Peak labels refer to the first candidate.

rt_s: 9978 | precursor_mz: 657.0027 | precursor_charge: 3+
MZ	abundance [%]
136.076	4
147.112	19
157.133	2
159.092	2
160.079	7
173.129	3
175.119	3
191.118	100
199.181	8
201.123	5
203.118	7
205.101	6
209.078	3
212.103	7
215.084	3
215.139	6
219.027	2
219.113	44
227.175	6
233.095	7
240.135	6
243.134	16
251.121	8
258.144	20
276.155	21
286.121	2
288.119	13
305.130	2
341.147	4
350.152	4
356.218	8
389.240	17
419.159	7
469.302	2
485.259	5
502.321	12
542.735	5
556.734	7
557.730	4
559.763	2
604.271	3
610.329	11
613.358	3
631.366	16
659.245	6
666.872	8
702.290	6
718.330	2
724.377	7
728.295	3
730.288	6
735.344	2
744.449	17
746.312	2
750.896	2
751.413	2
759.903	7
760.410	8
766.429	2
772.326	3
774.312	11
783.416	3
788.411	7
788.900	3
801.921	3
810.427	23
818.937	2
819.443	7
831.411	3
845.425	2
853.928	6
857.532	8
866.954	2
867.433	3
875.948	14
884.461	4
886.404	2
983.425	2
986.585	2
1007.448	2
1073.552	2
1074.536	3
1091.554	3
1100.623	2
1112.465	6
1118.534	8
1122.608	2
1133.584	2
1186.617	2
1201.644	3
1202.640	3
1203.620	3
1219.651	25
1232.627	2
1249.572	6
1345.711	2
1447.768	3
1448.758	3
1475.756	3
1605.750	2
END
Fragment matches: a2 at 191.118, b2 at 219.113, y14^2+ at 810.427, y2 at 276.155, y2-H2O at 258.144, y1 at 147.112, y3 at 389.240, y6 at 744.449, y5 at 631.366, int EL at 243.134, y15^2+ at 875.948, y4 at 502.321, y7 at 857.532, int LI-CO at 199.181, y13^2+ M+1 at 760.410, int ELI at 356.218, int MT at 233.095, y13^2+ at 759.903, int PN at 212.103, y12^2+ at 724.377, int LI at 227.175, int MT-CO at 205.101, b6 at 659.245, b10 at 1112.465, int EL-CO at 215.139, int ELIE at 485.259, b3 at 350.152, int PNE at 341.147, int MT-H2O at 215.084, y12 at 1447.768, y15-NH3^2+ at 867.433, b7 at 772.326, y5-H2O at 613.358, y14-NH3^2+ at 801.921, y8 at 986.585, b9 at 983.425, int LIEL at 469.302, y13-H2O^2+ at 750.896, y9 at 1100.623
Putative peptide: AFMTADLPNELIELLEK with a sodium ion in place of a proton (+21.982 Da); the site is not settled
Confidence: fairly confident, 90%
Next best: none

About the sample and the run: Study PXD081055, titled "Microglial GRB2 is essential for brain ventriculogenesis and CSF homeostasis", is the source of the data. The sample derives from Mus musculus. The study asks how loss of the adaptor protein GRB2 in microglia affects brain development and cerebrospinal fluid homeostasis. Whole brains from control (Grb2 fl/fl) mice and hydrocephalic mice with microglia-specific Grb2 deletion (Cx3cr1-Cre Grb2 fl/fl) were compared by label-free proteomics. enzyme=trypsin. Mass spectrometer Q Exactive Plus, fragmentation HCD.